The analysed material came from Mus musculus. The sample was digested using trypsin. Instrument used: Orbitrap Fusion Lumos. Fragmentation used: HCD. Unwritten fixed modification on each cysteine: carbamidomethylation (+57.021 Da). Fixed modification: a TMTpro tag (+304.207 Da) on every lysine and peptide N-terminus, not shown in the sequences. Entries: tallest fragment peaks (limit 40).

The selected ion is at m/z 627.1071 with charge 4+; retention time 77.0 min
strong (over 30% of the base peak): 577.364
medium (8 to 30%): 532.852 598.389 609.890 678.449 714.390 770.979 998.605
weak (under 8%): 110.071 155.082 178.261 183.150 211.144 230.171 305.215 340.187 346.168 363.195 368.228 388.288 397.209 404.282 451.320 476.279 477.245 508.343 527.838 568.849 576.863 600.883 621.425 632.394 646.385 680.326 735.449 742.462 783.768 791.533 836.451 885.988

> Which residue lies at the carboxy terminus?
K = lysine.

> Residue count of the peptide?
Peptide length = 13 residues.

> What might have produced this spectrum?
DMELSKDIMVHFK (prob. 0.99)

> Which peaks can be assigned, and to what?
- imm H, 110.071
- whole tag, 305.215
- y3++, 368.228
- y1, 451.320
- y2, 598.389
- b3, 680.326
- b7++, 714.390
- y3, 735.449
- b9++, 836.451
- b10++, 885.988

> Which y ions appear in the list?
y1, y2 and y3.

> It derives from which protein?
Cullin-4A (Cul4a, Q3TCH7), residues 497 to 509.

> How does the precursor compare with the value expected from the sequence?
Error +1.6 ppm vs. calculated m/z 627.1061.

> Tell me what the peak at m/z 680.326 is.
That's b3 at m/z 680.326, in other words the first 3 residues (DME), charge 1+.